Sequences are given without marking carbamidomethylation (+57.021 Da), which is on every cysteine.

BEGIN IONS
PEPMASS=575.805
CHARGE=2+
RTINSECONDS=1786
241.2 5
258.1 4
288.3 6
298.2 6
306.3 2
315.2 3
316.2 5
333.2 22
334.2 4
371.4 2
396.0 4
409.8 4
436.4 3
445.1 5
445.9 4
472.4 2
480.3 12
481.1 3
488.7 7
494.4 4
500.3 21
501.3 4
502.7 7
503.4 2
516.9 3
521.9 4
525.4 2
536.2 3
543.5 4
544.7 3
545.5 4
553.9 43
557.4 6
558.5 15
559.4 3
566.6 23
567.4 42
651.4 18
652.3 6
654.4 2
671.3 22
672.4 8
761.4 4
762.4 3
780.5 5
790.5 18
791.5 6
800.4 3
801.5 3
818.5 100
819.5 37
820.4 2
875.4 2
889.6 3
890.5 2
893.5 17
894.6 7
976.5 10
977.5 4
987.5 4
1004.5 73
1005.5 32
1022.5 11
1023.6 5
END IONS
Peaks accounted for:
241.2 → b2-NH3
258.1 → b2
315.2 → y2-H2O
316.2 → y2-NH3
333.2 → y2
371.4 → b3
480.3 → y3
481.1 → y3 iso1
500.3 → b4
501.3 → b4 iso1
557.4 → b5
566.6 → p-H2O++
651.4 → y5
652.3 → y5 iso1
654.4 → b6-NH3
671.3 → b6
672.4 → b6 iso1
790.5 → a7
800.4 → b7-H2O
801.5 → b7-NH3
818.5 → b7
819.5 → b7 iso1
875.4 → y7-H2O
893.5 → y7
894.6 → y7 iso1
976.5 → a8
987.5 → b8-NH3
1004.5 → b8
1005.5 → b8 iso1
Proposed sequence: TRLEGNFWK
Certainty: very strong
PTMs: none
Elemental formula: C53H79N15O14
Theoretical neutral mass: 1149.5931 Da
Share of listed intensity explained: 67%
Bonds covered: 7 of 8
Precursor neutral mass: 1149.595 Da

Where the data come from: The sample: run type: standard; material: synthetic tryptic peptide pool. Mass spectrometer: Orbitrap Fusion ETD. Fragmentation method: CID. Fragment tolerance: 0.5 m/z. Material: synthetic peptides.